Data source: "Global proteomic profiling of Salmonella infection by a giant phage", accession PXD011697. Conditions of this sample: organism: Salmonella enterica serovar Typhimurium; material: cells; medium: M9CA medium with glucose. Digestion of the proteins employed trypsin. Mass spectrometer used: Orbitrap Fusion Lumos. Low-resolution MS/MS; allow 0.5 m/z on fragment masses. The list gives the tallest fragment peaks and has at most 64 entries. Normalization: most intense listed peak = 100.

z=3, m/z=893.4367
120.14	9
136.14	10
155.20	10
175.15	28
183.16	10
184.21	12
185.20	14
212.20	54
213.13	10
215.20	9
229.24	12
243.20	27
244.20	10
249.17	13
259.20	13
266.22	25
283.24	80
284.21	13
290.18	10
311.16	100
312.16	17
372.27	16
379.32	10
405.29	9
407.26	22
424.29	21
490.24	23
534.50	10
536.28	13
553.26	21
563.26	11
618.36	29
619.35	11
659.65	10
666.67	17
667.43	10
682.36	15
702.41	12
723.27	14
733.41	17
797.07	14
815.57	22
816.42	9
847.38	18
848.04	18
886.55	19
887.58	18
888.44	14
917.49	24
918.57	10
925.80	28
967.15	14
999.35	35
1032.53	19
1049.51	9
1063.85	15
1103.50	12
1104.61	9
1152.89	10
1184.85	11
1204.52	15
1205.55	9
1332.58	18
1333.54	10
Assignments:
y1: 175.15
y2: 290.18
y4: 490.24
y5: 618.36
y6: 733.41
y8: 917.49
y9: 1032.53
y10: 1103.50
y11: 1204.52
y13: 1332.58
y14 2+: 723.27
y15 2+: 797.07
y16 2+: 847.38
y18 2+: 925.80
y19 2+: 999.35
y20 2+: 1063.85
y22 2+: 1184.85
b1: 155.20
b2: 212.20
b3: 311.16
b4: 424.29
b5: 553.26
b6: 682.36
b8: 886.55
b13 2+: 702.41
b4-NH3: 407.26
b5-NH3: 536.28
a2: 184.21
a3: 283.24
y19 3+ or y13 2+: 666.67
imm(F): 120.14
y5 isotope: 619.35
y8 isotope: 918.57
y10 isotope: 1104.61
y11 isotope: 1205.55
y13 isotope: 1333.54
Candidates, best first:
  [Delta:H(2)C(2)]-QGVLEEFGVTM[Oxidation]IGATADAIDKAEDR | 90%
Monoisotopic mass: 2677.2905 Da
Error: -0.8 ppm
Bonds covered: 22 of 24
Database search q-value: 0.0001
Observed mass: 2677.288 Da
Residues the ladder does not order: A18-I19, A22-E23